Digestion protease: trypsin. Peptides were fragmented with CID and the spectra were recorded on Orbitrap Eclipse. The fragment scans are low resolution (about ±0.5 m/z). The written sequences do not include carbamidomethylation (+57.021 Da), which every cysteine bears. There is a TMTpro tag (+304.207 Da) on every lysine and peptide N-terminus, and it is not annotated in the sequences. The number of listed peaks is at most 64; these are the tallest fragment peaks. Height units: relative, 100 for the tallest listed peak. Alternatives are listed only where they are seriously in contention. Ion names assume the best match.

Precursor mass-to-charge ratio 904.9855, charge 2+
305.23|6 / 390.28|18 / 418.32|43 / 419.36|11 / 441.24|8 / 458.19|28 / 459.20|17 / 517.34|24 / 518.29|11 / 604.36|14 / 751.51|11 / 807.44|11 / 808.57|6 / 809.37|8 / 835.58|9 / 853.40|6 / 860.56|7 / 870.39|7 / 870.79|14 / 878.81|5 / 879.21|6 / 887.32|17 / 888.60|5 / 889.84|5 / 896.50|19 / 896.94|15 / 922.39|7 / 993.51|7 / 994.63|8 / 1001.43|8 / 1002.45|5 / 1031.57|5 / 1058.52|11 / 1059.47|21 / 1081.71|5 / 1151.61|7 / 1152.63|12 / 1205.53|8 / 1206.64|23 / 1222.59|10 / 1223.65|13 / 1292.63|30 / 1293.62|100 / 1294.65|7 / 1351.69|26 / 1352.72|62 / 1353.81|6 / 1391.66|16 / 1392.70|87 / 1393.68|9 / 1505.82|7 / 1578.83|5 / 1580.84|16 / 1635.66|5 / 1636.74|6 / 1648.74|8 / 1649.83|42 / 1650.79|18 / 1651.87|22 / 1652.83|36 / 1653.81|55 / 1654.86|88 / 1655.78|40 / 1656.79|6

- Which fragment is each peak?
  458.19 y3, 887.32 y8, 1001.43 y9, 1058.52 y10, 1205.53 y11, 1292.63 y12, 1391.66 y13, 418.32 b1, 517.34 b2, 604.36 b3, 751.51 b4, 922.39 b6, 993.51 b7, 1151.61 b9, 1222.59 b10, 1351.69 b11, 441.24 y3-NH3, 870.39 y8-NH3, 390.28 a1, 896.94 parent-NH3 2+, 419.36 b1 isotope, 518.29 b2 isotope, 1002.45 y9 isotope

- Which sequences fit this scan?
  1) LVSFGNASAAEPWR (confidence 0.99)

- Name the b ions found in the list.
  b1, b2, b3, b4, b6, b7, b9, b10 and b11.

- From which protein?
  Quinone oxidoreductase (KY5_4594c, A0A291QDC8), residues 231 to 244.

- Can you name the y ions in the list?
  y3, y8, y9, y10, y11, y12 and y13.

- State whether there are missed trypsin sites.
  No missed sites.